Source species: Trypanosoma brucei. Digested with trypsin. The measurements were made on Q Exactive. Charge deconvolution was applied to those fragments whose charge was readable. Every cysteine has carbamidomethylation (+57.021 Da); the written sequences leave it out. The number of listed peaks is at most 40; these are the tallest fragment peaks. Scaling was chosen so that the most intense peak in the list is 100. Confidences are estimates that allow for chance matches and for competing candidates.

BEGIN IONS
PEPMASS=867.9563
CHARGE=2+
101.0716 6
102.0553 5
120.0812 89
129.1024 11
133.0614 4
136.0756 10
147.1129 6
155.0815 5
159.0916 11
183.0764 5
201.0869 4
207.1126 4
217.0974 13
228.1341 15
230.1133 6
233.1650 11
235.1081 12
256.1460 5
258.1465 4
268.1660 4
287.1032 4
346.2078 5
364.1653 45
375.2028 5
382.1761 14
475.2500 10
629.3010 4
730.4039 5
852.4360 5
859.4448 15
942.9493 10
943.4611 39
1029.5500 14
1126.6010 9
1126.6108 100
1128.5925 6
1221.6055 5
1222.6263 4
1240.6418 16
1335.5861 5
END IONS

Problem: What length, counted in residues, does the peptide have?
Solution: 16 residues.

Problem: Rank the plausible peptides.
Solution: FSFINPGIEAALEAQK, very strong, 99%

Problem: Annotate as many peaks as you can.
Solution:
immonium Q	101.0716
immonium E	102.0553
immonium F	120.0812
y1-18	129.1024
y1	147.1129
int(PG)	155.0815
int(EA-18)	183.0764
int(EA)	201.0869
a2	207.1126
b2-18	217.0974
int(IN)	228.1341
b2	235.1081
y2-17	258.1465
int(PGI)	268.1660
y3	346.2078
b3-18	364.1653
int(FIN)	375.2028
b3	382.1761
y4	475.2500
y7	730.4039
y8	859.4448
y10	1029.5500
y11	1126.6108
y12-18	1222.6263
y12	1240.6418

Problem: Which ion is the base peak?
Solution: The m/z 1126.6108 peak is y11, meaning the last 11 residues (PGIEAALEAQK), charge 1+.